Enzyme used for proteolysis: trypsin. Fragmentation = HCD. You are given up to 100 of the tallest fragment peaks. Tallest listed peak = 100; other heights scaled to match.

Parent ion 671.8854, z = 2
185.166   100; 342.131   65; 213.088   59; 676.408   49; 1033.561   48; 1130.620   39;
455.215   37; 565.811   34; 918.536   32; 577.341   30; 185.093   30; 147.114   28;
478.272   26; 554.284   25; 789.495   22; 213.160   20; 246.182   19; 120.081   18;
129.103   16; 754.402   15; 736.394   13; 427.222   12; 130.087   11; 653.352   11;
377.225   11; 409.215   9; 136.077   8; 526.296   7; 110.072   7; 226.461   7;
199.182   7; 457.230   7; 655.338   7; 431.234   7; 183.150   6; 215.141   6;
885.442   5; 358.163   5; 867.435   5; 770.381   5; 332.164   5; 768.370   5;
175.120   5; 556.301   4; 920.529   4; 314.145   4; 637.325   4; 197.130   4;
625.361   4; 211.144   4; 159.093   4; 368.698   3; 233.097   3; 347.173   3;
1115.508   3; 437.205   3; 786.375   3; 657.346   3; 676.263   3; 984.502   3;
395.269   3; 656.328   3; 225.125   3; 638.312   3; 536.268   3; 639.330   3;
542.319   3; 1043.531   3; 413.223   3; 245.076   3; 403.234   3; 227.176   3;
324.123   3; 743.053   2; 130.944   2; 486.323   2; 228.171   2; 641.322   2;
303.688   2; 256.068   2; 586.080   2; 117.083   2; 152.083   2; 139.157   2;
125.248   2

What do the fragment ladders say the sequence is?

With a charge of 2+, the precursor at m/z 671.8854 amounts to 1341.756 Da as a neutral molecule.

In the y series, reading runs from the C-terminus and begins at water plus a proton (19.018):
y1 147.114: +128.096 = K
y2 246.182: +99.068 = V
y3 377.225: +131.043 = M
y4 478.272: +101.047 = T
y5 577.341: +99.069 = V
y6 676.408: +99.067 = V
y7 789.495: +113.087 = L/I
y8 918.536: +129.041 = E
y9 1033.561: +115.025 = D
y10 1130.620: +97.059 = P
Difference between MH+ and the last y ion: 212.14 = possibly L/I + V

b series (read from the N-terminus; start 1.007, a proton):
b2 213.160: +212.153 = possibly L/I + V
b? 554.284: +341.124 = a stretch of undetermined residues

From these steps alone: [gap 212.153]PDELVVTMVK. I and L are not distinguished.

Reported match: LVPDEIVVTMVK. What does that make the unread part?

212.153 = LV (calculated 212.152)
Total: 1341.758 Da calculated, 1341.756 Da from the precursor.

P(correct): 99%
Peak identities: 129.10: y1-H2O; 130.09: y1-NH3; 147.11: y1; 185.09: int PD-CO; 185.17: a2; 197.13: int VP; 213.09: int PD; 213.16: b2; 228.17: y2-H2O; 233.10: int TM; 245.08: int DE; 246.18: y2; 332.16: int VTM; 342.13: int PDE; 358.16: int DEI; 377.23: y3; 431.23: int VVTM; 455.22: int PDEI; 457.23: int DEIV; 478.27: y4; 536.27: b5-H2O; 554.28: b5; 565.81: y10^2; 577.34: y5; 653.35: int PDEIVV; 676.41: y6; 789.50: y7; 918.54: y8; 1033.56: y9; 1130.62: y10